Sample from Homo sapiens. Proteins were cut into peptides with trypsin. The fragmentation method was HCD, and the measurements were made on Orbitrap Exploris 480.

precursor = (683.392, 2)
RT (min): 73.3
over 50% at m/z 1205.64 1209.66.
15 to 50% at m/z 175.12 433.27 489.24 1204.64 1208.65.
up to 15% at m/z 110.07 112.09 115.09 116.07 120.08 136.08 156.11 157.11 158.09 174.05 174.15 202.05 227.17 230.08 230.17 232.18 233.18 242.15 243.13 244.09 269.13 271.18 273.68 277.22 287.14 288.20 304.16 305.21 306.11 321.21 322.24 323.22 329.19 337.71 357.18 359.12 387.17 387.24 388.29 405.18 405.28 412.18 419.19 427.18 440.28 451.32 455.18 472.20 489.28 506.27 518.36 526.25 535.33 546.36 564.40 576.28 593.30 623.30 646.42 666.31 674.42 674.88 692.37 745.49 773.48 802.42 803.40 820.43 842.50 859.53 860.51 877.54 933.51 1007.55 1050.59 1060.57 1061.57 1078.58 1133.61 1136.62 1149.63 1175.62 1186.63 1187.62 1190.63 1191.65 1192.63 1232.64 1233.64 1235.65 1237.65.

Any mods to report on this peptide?
Yes. To report: a TMTpro tag on the N-terminus and dioxidation on W6.

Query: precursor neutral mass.
1364.769 Da, where the mass equals 2 times (m/z − 1.00728).

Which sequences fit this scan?
[TMTpro]-QIQVSW[Dioxidation]LR
ID confidence: strong

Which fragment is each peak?
112.09 is imm. R-17, 157.11 is y1-18, 158.09 is y1-17, 175.12 is y1, 271.18 is y2-17, 288.20 is y2, 305.21 is tag ion, 387.17 is internal VSW[Dioxidation]-18, 405.18 is internal VSW[Dioxidation], 405.28 is a1, 419.19 is internal SW[Dioxidation]L, 433.27 is b1, 489.24 is y3-17, 506.27 is y3, 518.36 is a2, 546.36 is b2, 576.28 is y4-17, 593.30 is y4, 646.42 is a3, 674.42 is b3, 674.88 is parent-17^2, 692.37 is y5, 745.49 is a4, 773.48 is b4, 802.42 is y6-18, 803.40 is y6-17, 820.43 is y6, 842.50 is b5-18, 860.51 is b5, 933.51 is y7, 1050.59 is a6, 1060.57 is b6-18, 1078.58 is b6

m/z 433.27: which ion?
mz=433.27; ion=b1; description=the first residue (Q), charge 1+

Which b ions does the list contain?
b1, b2, b3, b4, b5 and b6.

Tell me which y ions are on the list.
y1, y2, y3, y4, y5, y6 and y7.